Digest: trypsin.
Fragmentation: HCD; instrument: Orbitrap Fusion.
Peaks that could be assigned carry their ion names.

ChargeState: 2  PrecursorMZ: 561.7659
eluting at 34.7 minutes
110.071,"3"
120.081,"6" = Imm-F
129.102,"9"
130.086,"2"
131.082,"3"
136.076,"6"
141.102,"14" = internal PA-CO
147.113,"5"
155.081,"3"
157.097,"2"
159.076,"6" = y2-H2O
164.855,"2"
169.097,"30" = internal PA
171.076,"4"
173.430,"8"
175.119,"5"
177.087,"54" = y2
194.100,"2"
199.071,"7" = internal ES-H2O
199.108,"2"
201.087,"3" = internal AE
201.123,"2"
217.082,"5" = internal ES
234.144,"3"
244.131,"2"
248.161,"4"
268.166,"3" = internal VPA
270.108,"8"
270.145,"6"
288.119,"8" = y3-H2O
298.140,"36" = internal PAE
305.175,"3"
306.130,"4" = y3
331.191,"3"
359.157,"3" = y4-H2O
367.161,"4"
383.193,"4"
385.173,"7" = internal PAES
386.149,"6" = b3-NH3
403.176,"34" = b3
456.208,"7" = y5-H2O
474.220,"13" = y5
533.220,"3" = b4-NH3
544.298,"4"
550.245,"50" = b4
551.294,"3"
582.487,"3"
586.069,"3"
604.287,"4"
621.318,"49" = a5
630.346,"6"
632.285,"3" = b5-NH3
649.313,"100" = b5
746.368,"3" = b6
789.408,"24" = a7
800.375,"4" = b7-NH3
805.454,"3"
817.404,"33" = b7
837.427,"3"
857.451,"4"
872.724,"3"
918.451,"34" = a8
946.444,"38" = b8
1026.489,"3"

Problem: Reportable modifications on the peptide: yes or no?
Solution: None.

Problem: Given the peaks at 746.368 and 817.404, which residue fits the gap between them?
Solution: It works out to 71.036, which fits alanine (A) (residue mass 71.037).

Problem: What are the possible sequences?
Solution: RMDFVPAESA, near certain

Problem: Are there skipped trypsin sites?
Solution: The number of missed sites is 1: after R1.

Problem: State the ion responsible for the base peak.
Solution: m/z 649.313 is assigned as b5, that is, the first 5 residues (RMDFV), charge 1+.

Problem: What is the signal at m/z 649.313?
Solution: You are looking at b5 at m/z 649.313, which corresponds to the first 5 residues (RMDFV), charge 1+.

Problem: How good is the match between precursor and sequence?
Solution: The m/z should be 561.7660 in theory, so the error is -0.3 ppm.